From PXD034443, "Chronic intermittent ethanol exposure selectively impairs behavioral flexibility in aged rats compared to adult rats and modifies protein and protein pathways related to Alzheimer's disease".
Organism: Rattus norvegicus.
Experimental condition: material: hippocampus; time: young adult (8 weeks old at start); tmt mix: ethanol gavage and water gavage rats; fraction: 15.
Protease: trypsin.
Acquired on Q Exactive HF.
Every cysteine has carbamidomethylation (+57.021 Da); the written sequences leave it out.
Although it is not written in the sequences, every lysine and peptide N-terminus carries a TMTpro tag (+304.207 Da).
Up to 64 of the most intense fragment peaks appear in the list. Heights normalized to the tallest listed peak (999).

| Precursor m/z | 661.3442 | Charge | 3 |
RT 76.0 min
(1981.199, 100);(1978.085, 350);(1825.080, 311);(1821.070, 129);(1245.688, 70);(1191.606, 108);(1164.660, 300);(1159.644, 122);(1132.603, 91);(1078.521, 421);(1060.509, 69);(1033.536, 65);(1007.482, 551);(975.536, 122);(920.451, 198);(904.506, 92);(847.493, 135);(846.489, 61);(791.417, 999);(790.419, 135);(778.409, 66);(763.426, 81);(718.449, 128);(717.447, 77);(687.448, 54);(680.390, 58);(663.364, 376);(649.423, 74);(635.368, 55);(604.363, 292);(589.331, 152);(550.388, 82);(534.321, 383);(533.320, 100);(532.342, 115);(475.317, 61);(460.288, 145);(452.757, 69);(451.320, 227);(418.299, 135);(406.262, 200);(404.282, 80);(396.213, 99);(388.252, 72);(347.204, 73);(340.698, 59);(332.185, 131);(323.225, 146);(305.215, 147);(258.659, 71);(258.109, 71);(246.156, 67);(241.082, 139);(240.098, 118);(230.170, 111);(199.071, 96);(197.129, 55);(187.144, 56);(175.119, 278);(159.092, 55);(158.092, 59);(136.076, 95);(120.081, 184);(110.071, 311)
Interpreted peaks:
175.119  y1 +R
246.156  y2 +A
347.204  y3 +T
460.288  y4 +L
589.331  y5 +E
920.451  y8 +EMA
1007.482  y9 +S
1078.521  y10 +A
406.262  b1 +T
534.321  b2 +Q
663.364  b3 +E
791.417  b4 +Q
904.506  b5 +L
975.536  b6 +A
158.092  y1-NH3
1060.509  y10-H2O
635.368  a3
763.426  a4
240.098  QE-H2O internal
258.109  QE internal
305.215  whole tag
Sequence: TQEQLASEMAELTAR
Confidence: very strong
Chemical formula: C76[13C]7H141N21[15N]2O30S | Monoisotopic mass: 1981.0111 Da | Explained intensity: 47% | Cleavages seen: 12 of 14 | Protein: Moesin (Msn, O35763) | Residues: 413-427 | Measured neutral mass: 1981.011 Da | Order not shown by the fragments: E8-A10